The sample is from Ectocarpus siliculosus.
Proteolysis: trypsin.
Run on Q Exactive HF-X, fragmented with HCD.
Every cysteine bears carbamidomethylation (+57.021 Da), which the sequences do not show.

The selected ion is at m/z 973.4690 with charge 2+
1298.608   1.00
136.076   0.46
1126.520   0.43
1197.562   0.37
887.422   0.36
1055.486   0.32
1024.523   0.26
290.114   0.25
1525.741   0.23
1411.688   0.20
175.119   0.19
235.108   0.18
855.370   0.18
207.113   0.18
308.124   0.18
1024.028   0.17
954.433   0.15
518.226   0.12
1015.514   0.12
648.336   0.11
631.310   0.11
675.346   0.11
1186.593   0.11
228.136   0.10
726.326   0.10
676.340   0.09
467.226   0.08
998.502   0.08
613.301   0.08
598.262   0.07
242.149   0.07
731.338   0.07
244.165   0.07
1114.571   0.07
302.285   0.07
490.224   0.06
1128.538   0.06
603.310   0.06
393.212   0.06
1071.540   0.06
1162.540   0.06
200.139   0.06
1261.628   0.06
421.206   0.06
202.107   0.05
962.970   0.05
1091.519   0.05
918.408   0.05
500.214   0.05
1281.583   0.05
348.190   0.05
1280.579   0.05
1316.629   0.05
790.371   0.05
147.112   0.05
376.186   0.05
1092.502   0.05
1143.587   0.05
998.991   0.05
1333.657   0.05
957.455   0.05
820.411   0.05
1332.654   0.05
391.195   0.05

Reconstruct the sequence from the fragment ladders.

Neutral mass 1944.923 Da (precursor m/z 973.4690, 2+).

With water plus a proton (19.018) as the starting point, the y ladder from the C-terminus reads:
y1 175.119: +156.101 = R
y3 467.226: +292.107 = a gap that may be E + Y (this step gives no order)
y4 598.262: +131.036 = M
y5 726.326: +128.064 = Q
y6 855.370: +129.044 = E
y7 954.433: +99.063 = V
y8 1055.486: +101.053 = T
y9 1126.520: +71.034 = A
y10 1197.562: +71.042 = A
y11 1298.608: +101.046 = T
y12 1411.688: +113.080 = L/I
y13 1525.741: +114.053 = N
Gap from the last y ion to MH+: 420.19 = an unassigned stretch

The b series is read from the N-terminus and starts from a proton (1.007):
b(n) 308.124: +307.117 = a gap that may be C(+57.02) + F (this step gives no order)
b(n) 421.206: +113.082 = L/I
b(n) 648.336: +227.130 = a gap that may be A + R, or L/I + N, or Q + V (this step gives no order)
b(n) 820.411: +172.075 = a gap that may be A + T (this step gives no order)

These singly charged ions give only part of the sequence: (307.117 Da)LNLTAATVEQM(292.107 Da)R. Mass does not tell L from I, so L stands for either.

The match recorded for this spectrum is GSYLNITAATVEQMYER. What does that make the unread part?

GSY accounts for the 307.117 gap (calc. 307.117).
YE accounts for the 292.107 gap (calc. 292.106).
Total: 1944.925 Da calculated, 1944.923 Da from the precursor.

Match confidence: almost certain
Peaks accounted for: y1 (175.119) | y3 (467.226) | y4 (598.262) | y5 (726.326) | y6 (855.370) | y7 (954.433) | y8 (1055.486) | y9 (1126.520) | y10 (1197.562) | y11 (1298.608) | y12 (1411.688) | y13 (1525.741) | b3 (308.124) | b4 (421.206) | b6 (648.336) | b8 (820.411) | y11-NH3 (1281.583) | b3-H2O (290.114) | b5-NH3 (518.226) | b6-NH3 (631.310) | a4 (393.212) | LN-CO internal (200.139) | LN internal (228.136) | YLN internal (391.195) | imm Y (136.076)